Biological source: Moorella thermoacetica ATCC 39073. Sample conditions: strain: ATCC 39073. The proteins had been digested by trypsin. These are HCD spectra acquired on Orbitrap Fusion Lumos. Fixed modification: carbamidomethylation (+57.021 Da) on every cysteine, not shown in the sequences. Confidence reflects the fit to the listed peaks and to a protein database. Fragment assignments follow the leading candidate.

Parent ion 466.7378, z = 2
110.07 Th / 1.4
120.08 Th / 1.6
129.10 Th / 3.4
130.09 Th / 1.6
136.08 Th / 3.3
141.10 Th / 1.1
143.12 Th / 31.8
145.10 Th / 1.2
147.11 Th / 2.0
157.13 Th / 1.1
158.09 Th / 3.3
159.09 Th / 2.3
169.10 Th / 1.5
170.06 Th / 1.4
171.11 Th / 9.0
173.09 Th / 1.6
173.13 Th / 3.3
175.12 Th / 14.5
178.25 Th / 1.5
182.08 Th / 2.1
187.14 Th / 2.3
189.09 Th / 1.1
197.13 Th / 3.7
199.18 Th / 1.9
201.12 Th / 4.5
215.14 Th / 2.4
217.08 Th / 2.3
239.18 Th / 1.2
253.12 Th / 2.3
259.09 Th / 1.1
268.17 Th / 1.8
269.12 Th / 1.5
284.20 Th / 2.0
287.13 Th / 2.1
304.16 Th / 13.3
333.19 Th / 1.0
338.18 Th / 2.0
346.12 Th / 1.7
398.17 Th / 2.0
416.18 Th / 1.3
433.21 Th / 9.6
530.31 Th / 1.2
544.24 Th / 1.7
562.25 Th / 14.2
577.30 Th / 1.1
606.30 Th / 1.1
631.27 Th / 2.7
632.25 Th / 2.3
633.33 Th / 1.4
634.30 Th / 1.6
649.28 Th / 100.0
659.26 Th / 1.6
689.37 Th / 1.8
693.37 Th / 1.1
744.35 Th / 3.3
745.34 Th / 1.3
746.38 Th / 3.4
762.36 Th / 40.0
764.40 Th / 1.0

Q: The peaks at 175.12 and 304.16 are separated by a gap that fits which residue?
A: Peak-to-peak difference 129.04; matches glutamate (E), residue mass 129.04.

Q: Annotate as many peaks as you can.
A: y1 +R = 175.12 | y2 +E = 304.16 | y3 +E = 433.21 | y4 +E = 562.25 | y5 +S = 649.28 | y6 +I = 762.36 | b2 +GL = 171.11 | b3 +I = 284.20 | y1-NH3 = 158.09 | y2-NH3 = 287.13 | y3-NH3 = 416.18 | y4-H2O = 544.24 | y5-H2O = 631.27 | y5-NH3 = 632.25 | y6-H2O = 744.35 | y6-NH3 = 745.34 | a2 = 143.12 | internal IS-CO = 173.13 | internal SE-CO = 189.09 | internal IS = 201.12 | internal SE = 217.08 | internal EE = 259.09 | internal SEE = 346.12

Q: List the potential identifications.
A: GLISEEER (high, 99%)